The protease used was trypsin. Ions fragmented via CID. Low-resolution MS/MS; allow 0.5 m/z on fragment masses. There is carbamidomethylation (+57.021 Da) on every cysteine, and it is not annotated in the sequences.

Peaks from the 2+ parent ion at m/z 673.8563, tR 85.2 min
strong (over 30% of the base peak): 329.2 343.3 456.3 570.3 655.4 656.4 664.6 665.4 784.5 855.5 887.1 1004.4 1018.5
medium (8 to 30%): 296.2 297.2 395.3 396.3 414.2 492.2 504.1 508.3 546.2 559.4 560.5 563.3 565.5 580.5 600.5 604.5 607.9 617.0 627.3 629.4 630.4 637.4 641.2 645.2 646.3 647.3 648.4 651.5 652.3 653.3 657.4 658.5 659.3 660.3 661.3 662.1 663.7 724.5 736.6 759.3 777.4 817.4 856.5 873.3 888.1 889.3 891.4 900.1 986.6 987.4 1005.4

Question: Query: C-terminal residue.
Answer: R, that is, arginine.

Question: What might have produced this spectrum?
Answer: NDVYALTNLPAR
Conf.: confident, 99%

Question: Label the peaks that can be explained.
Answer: b3+ at 329.2; y3+ at 343.3; y4+ at 456.3; b4+ at 492.2; b5-NH3+ at 546.2; y10++ at 559.4; b5+ at 563.3; y5+ at 570.3; y11++ at 617.0; y6-H2O+ at 653.3; b6-NH3+ at 659.3; b6-NH3+ M+1 at 660.3; parent-H2O++ at 664.6; b7-H2O+ at 759.3; b7+ at 777.4; y7+ at 784.5; y8+ at 855.5; y8+ M+1 at 856.5; b8+ at 891.4; b9-H2O+ at 986.6; b9-NH3+ at 987.4; b9+ at 1004.4; b9+ M+1 at 1005.4; y9+ at 1018.5

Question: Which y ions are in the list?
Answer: y3, y4, y5, y7, y8, y9, y10 and y11.

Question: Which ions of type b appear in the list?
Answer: b3, b4, b5, b7, b8 and b9.

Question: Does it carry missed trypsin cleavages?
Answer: Missed cleavages: none.

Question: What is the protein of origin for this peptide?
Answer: FAS-associated factor 1 (A0A8W8LCC6), residues 253 to 264 (shared; other genes: 2).